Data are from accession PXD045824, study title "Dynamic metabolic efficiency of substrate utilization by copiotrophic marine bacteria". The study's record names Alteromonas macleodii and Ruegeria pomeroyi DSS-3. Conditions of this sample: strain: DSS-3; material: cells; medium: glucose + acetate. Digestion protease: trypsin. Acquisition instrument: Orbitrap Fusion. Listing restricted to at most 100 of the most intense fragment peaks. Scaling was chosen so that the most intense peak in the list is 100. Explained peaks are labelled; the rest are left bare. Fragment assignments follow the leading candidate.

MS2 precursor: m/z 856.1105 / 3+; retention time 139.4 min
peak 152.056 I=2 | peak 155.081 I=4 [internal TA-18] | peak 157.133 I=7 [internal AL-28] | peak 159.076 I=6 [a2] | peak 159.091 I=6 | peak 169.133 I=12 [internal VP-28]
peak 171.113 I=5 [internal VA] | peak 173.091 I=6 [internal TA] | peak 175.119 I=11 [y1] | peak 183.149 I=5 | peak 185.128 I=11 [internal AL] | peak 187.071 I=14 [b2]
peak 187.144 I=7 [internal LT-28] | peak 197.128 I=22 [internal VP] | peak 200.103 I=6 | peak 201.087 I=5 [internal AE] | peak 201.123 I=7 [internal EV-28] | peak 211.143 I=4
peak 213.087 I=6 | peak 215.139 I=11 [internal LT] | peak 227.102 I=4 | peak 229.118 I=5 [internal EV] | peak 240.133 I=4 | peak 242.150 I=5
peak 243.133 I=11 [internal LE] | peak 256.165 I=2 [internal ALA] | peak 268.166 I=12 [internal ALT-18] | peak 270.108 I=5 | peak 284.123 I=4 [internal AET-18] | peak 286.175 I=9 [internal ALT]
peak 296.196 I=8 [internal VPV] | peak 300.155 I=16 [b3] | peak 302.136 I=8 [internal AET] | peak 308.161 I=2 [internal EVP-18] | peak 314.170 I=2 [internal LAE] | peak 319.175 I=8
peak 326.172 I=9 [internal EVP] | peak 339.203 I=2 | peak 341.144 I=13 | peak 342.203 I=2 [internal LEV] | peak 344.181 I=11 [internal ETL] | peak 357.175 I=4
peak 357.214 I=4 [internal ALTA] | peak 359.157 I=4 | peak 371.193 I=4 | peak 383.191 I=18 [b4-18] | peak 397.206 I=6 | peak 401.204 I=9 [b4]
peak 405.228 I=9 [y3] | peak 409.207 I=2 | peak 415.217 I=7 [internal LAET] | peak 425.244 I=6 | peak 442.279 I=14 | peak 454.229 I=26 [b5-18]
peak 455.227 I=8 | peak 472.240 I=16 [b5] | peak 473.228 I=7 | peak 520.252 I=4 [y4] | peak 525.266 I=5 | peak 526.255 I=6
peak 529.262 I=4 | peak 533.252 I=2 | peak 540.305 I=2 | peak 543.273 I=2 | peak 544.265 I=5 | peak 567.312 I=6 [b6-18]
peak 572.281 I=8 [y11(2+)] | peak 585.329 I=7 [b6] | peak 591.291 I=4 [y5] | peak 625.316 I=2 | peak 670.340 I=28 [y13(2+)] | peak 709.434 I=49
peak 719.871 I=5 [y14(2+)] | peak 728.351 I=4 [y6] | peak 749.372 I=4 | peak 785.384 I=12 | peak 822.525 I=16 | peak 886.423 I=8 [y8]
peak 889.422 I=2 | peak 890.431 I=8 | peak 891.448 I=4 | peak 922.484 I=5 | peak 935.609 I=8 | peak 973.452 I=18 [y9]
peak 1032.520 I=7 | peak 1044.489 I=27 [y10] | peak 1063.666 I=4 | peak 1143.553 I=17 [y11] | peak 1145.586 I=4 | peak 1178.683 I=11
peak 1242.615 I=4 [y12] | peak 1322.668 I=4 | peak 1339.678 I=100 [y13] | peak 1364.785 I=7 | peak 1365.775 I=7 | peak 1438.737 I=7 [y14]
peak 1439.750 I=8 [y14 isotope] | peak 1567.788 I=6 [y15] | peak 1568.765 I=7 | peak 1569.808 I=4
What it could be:
  DALTALAETLEVPVVASTGHADVMR	0.99
PTMs: none; Precursor error: -0.5 ppm; Bonds covered: 18 of 24; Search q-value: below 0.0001; Species: Ruegeria pomeroyi; Precursor neutral mass: 2565.310 Da